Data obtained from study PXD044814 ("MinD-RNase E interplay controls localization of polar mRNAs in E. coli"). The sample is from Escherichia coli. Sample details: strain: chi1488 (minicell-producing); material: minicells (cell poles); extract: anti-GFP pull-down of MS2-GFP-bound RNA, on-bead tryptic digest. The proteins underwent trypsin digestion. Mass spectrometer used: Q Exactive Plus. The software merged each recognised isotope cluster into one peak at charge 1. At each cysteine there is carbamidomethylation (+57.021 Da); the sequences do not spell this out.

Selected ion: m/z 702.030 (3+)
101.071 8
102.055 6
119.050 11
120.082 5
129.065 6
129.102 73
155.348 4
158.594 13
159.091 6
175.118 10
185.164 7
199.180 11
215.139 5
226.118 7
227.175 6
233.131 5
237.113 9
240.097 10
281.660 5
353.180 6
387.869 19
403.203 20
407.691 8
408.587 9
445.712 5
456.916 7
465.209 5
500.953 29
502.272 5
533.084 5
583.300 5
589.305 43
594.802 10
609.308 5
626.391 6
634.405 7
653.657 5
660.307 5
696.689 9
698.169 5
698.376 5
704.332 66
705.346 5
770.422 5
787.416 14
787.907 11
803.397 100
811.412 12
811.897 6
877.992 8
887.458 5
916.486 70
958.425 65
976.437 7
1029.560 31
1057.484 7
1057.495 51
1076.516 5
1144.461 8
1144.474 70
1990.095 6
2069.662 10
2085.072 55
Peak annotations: [(175.118, "y1"), (403.203, "y3"), (502.272, "y4"), (589.305, "y5"), (704.332, "y6"), (803.397, "y7"), (916.486, "y8"), (1029.560, "y9"), (660.307, "b7"), (976.437, "b11"), (958.425, "b11-H2O"), (1057.495, "b12-H2O"), (233.131, "a2"), (101.071, "internal GA-CO"), (129.065, "internal GA"), (199.180, "internal LL-CO"), (227.175, "internal LL")]
Possible peptides:
- M(+15.99)LGADGVTAGSVLLVDSVNNR, high, 99%
Molecular formula: C87H150N26O32S; Intensity explained: 49%; Bond coverage: 10 of 20; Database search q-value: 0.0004; Protein: Penicillin-binding protein activator LpoB (lpoB, P0AB39); Location: 91-111; Taxon: Escherichia coli; Neutral mass: 2103.068 Da